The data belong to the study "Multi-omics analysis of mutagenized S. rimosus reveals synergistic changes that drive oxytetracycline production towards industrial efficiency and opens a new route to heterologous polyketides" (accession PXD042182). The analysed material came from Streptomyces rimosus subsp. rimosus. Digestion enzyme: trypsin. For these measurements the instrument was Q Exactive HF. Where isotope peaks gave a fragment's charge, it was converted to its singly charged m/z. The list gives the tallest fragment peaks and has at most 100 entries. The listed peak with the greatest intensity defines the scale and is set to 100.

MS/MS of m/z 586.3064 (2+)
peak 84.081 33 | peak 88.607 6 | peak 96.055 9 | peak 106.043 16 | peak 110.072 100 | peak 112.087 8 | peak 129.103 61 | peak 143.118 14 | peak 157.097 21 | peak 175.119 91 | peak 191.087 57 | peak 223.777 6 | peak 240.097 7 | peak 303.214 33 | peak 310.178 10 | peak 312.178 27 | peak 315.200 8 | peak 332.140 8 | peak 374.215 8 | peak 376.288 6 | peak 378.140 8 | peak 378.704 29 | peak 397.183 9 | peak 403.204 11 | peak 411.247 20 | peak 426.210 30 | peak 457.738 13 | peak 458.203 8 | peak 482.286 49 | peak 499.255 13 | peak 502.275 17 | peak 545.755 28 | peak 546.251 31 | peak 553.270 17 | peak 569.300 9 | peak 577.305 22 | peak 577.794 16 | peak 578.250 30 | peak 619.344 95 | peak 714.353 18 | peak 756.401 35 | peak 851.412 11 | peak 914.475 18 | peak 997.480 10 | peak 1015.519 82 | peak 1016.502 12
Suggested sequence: GVTGTHHAVHR
Reliability: 99%
Could also be: -
Elemental formula: C49H78N20O14
Monoisotopic mass: 1170.6006 Da
Precursor mass error: -2.0 ppm
From protein: RING-type domain-containing protein (SRIMR7_39455, A0ABY3ZFJ9)
Residues: 733-743
Organism: Streptomyces rimosus
Fragment matches:
| m/z | ion |
|---|---|
| 175.119 | y1+ |
| 312.178 | y2+ |
| 411.247 | y3+ |
| 482.286 | y4+ |
| 619.344 | y5+ |
| 310.178 | y5++ |
| 756.401 | y6+ |
| 378.704 | y6++ |
| 914.475 | y8+ |
| 457.738 | y8++ |
| 1015.519 | y9+ |
| 157.097 | b2+ |
| 553.270 | b6+ |
| 499.255 | b10++ |
| 129.103 | a2+ |
| 577.305 | precursor-H2O++ |
| 577.794 | precursor-NH3++ |
| 397.183 | TGTH internal |
| 110.072 | Imm-H |
| 112.087 | Imm-R-NH3 |